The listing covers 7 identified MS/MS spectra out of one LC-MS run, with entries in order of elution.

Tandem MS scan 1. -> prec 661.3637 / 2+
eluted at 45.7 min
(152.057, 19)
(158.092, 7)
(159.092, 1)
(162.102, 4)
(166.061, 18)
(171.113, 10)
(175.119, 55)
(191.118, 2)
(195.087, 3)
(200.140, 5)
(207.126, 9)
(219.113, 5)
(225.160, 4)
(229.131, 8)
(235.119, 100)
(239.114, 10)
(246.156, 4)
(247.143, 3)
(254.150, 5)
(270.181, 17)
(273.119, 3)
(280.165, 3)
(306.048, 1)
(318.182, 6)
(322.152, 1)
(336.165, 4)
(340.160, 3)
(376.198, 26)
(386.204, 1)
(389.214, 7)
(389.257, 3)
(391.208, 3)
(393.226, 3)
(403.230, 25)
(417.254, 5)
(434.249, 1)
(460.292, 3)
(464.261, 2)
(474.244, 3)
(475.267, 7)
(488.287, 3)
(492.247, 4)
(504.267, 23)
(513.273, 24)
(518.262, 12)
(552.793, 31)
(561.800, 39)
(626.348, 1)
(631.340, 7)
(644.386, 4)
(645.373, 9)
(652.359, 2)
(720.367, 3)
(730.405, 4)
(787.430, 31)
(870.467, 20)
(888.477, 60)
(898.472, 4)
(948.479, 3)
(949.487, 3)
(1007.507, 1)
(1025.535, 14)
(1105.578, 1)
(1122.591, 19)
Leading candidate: AKPHTGVIDLDR (confident)
Fragment annotation: 158.09 [y1-NH3], 175.12 [y1], 200.14 [b2], 207.13 [internal PH-CO], 235.12 [internal PH], 239.11 [internal HT], 270.18 [internal GVI], 273.12 [y2-NH3], 280.17 [b3-NH3], 336.17 [internal PHT], 386.20 [y3-NH3], 403.23 [y3], 434.25 [b4], 464.26 [internal KPHT], 504.27 [y9-H2O^2], 513.27 [y9^2], 518.26 [y4], 552.79 [y10-H2O^2], 561.80 [y10^2], 631.34 [y5], 652.36 [precursor-H2O^2], 730.41 [y6], 787.43 [y7], 870.47 [y8-H2O], 888.48 [y8], 1025.54 [y9], 1122.59 [y10]

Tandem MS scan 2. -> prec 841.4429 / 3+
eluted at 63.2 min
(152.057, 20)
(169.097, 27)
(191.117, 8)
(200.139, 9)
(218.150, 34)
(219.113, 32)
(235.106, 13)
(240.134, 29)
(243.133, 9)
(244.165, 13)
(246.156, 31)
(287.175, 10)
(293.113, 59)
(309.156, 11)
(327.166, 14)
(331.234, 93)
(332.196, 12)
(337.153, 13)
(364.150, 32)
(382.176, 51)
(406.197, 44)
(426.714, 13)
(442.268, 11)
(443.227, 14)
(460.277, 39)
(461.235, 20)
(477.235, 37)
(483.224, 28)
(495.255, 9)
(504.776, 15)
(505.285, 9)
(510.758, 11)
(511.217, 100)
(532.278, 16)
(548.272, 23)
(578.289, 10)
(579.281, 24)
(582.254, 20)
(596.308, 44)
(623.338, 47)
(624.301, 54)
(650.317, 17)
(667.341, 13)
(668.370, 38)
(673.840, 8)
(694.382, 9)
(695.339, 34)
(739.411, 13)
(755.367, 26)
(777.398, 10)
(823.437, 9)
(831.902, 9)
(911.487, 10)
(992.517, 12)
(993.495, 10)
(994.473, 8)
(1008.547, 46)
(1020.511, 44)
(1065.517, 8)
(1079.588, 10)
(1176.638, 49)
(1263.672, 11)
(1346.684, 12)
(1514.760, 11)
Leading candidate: TPARAEEPPAPAASPAPATAPLPDAR (fairly confident)
Fragment annotation: 240.13 [internal APA], 246.16 [y2], 327.17 [internal PAAS], 426.71 [b8^2], 495.26 [internal PAPAAS], 504.78 [y10^2], 510.76 [b10^2], 623.34 [y13-H2O^2], 668.37 [y6], 673.84 [b14^2], 739.41 [y7], 755.37 [b7], 823.44 [y8-NH3], 911.49 [y9], 992.52 [a10], 1008.55 [y10], 1020.51 [b10], 1079.59 [y11], 1176.64 [y12], 1263.67 [y13], 1346.68 [b14], 1514.76 [b16]

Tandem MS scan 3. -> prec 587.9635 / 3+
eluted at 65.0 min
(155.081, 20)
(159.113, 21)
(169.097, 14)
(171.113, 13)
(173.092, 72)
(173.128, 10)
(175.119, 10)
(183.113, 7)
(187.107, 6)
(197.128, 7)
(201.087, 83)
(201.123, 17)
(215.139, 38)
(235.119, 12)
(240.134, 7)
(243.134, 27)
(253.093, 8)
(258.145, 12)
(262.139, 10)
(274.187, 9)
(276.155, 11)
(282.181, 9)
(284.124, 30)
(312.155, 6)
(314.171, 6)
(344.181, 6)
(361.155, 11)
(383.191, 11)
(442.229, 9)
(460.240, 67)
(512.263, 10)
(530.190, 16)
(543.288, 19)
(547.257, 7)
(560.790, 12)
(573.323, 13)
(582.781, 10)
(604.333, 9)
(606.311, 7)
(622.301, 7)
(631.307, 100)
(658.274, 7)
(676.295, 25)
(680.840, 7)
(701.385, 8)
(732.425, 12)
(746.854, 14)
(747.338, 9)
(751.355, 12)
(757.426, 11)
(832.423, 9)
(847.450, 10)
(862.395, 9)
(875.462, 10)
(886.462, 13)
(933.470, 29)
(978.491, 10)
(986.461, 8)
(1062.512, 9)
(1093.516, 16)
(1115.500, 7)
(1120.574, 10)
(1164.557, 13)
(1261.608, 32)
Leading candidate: GLVGEDAPHETIPEAAR (fairly confident)
Fragment annotation: 171.11 [b2], 175.12 [y1], 512.26 [y9^2], 543.29 [y5], 560.79 [y10^2], 746.85 [y14^2], 757.43 [y7], 886.46 [y8], 1120.57 [y10]
Apparently also in the isolation window: AEISVPADMDKTQVEK/3 at m/z 587.63, with 201.09 [b2], 276.16 [y2], 314.17 [b3], 604.33 [y5], 732.43 [y6], 847.45 [y7], 978.49 [y8], 1093.52 [y9], 1164.56 [y10], 1261.61 [y11]

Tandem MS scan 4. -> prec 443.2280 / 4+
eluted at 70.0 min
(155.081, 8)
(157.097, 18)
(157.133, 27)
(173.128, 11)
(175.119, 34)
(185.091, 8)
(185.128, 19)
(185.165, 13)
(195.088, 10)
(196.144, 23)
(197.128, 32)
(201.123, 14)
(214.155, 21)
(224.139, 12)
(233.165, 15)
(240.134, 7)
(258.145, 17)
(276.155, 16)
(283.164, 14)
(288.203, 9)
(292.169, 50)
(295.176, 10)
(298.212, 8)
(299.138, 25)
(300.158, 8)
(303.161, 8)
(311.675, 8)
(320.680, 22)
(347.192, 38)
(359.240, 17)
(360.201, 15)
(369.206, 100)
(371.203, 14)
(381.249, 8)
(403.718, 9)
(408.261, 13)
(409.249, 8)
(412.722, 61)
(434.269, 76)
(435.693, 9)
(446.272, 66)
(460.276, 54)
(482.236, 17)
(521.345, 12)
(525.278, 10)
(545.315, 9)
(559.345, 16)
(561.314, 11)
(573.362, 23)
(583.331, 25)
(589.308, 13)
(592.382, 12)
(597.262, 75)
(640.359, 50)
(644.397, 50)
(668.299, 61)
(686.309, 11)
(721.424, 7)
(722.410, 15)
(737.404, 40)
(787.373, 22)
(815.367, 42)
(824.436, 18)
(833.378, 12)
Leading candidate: EDVRDAFISPGHSAIR (confident)
Fragment annotation: 155.08 [internal PG], 157.10 [internal SP-CO], 157.13 [internal AI-CO], 173.13 [internal IS-CO], 175.12 [y1], 185.09 [internal SP], 185.13 [internal AI], 195.09 [internal GH], 201.12 [internal IS], 283.16 [y5-H2O^2], 288.20 [y2], 292.17 [y5^2], 299.14 [b5-H2O^2], 311.68 [y6-H2O^2], 320.68 [y6^2], 359.24 [y3], 360.20 [y7-H2O^2], 369.21 [y7^2], 371.20 [internal DVR], 403.72 [y8-H2O^2], 412.72 [y8^2], 446.27 [y4], 482.24 [b4-H2O], 583.33 [y5], 597.26 [b5-H2O], 668.30 [b6-H2O], 686.31 [b6], 737.40 [y7], 815.37 [b7-H2O], 824.44 [y8], 833.38 [b7]
Apparently also in the isolation window: QLALLAEK/2 at m/z 443.27, with 276.16 [y2], 347.19 [y3], 460.28 [y4], 573.36 [y5], 644.40 [y6]

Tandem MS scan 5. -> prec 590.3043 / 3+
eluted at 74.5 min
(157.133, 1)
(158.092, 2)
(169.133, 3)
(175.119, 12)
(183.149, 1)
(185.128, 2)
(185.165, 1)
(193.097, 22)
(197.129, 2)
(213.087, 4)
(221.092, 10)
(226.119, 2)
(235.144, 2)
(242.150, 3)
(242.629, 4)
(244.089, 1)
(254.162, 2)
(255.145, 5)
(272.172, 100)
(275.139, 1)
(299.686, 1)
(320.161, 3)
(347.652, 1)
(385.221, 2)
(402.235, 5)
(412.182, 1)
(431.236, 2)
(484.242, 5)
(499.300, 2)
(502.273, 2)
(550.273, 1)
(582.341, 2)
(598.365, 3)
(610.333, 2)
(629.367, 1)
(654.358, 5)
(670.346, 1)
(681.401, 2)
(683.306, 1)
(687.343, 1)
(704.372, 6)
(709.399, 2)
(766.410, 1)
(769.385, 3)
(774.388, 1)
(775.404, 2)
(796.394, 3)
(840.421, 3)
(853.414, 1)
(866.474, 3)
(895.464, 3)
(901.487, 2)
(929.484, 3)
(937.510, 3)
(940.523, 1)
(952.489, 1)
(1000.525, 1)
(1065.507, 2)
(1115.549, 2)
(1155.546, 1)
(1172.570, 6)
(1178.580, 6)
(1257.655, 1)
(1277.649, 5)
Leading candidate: GYVLRDPQADGLPDPR (confident)
Fragment annotation: 158.09 [y1-NH3], 175.12 [y1], 193.10 [a2], 213.09 [internal DP], 221.09 [b2], 226.12 [internal PQ], 242.63 [y4^2], 254.16 [y2-H2O], 255.15 [y2-NH3], 272.17 [y2], 320.16 [b3], 385.22 [internal LRD], 412.18 [internal DPQA], 654.36 [y6], 687.34 [b6-NH3], 704.37 [b6], 769.39 [y7], 840.42 [y8], 901.49 [a8], 929.48 [b8], 1000.53 [b9], 1115.55 [b10], 1155.55 [b11-NH3], 1172.57 [b11]

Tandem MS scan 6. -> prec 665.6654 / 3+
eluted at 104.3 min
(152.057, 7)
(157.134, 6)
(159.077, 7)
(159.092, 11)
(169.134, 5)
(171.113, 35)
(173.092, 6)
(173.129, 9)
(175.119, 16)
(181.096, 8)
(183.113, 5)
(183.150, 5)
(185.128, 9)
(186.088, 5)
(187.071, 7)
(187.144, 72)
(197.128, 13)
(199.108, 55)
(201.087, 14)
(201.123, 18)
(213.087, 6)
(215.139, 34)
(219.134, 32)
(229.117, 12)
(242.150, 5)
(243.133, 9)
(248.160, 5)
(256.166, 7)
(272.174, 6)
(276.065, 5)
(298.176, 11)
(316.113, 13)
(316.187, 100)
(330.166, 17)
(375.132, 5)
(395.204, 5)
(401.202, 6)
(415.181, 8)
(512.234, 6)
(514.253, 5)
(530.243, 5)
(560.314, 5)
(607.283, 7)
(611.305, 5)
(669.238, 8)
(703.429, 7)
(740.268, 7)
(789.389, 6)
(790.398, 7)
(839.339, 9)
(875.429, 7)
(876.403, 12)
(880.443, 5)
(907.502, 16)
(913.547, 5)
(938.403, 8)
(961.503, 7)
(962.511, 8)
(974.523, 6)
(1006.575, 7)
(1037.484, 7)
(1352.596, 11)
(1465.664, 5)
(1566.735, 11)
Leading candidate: TIDAEVVVAHC[+57.0215]AENGIPTV (fairly confident)
Fragment annotation: 159.08 [internal DA-CO], 171.11 [internal VA], 173.09 [internal AE-CO], 181.10 [internal PT-H2O], 187.07 [internal DA], 187.14 [a2], 197.13 [b2-H2O], 199.11 [internal PT], 201.09 [internal AE], 201.12 [y2-H2O], 215.14 [b2], 219.13 [y2], 229.12 [internal ID], 298.18 [y3-H2O], 316.11 [internal DAE], 316.19 [y3], 330.17 [b3], 401.20 [b4], 415.18 [internal DAEV], 512.23 [b5-H2O], 530.24 [b5], 611.31 [b6-H2O], 789.39 [y15-NH3^2]

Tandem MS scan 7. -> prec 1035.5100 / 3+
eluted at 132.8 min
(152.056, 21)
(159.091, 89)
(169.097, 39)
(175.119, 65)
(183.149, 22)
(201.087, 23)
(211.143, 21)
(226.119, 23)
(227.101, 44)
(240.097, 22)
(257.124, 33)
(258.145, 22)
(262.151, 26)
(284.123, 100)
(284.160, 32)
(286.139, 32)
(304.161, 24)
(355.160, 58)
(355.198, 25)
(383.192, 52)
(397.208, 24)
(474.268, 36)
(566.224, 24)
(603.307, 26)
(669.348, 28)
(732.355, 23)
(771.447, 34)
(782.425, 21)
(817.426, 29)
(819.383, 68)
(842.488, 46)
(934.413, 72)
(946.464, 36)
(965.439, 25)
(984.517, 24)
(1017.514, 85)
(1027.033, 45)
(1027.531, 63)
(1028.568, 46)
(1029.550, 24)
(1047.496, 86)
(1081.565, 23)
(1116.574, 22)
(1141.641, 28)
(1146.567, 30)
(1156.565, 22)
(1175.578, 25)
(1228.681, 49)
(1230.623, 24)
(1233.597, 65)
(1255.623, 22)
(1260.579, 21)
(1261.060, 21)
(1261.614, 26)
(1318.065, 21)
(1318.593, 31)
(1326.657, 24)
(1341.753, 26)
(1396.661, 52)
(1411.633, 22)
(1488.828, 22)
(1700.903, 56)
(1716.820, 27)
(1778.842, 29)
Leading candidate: VAGALEGALMADGVAPADVYSVLDSEEGIER (confident)
Fragment annotation: 175.12 [y1], 284.12 [internal PAD], 286.14 [internal ADV], 304.16 [y2], 355.16 [internal APAD], 383.19 [internal PADV], 474.27 [y4], 603.31 [y5], 669.35 [b8], 732.36 [y6], 819.38 [y7], 934.41 [y8], 984.52 [b11], 1047.50 [y9], 1146.57 [y10], 1156.57 [b13], 1233.60 [y11], 1255.62 [b14], 1326.66 [b15], 1396.66 [y12], 1778.84 [y16]

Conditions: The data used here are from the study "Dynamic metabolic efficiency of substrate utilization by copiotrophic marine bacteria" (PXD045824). Organisms in this study: Alteromonas macleodii and Ruegeria pomeroyi DSS-3. Proteins were subjected to digestion with trypsin. These spectra were measured on Orbitrap Fusion.